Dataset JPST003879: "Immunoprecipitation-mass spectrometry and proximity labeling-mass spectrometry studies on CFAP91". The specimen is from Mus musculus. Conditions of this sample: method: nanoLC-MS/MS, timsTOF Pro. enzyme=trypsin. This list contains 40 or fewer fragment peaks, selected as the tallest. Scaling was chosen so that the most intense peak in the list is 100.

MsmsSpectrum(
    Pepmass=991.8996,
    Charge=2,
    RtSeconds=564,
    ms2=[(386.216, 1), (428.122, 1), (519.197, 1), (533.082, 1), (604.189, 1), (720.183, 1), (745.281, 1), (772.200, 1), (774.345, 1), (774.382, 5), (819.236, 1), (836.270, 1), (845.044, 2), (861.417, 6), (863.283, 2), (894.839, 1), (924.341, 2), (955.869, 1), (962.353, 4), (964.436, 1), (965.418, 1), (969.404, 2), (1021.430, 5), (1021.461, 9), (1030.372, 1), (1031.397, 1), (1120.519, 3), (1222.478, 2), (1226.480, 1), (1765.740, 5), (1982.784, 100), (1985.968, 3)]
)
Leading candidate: (cam)-C(cam)PEC(cam)C(cam)VVC(cam)SPGSFNPR
Assignment confidence: 0.40
Also possible: something unlisted, probability 0.60
Observed mass: 1981.785 Da
Annotation:
y3	386.216
y7	774.382
y8	861.417
y9	1021.461
y10	1120.519
y15	1765.740
b4	604.189
b6	863.283
b7	962.353
parent	1982.784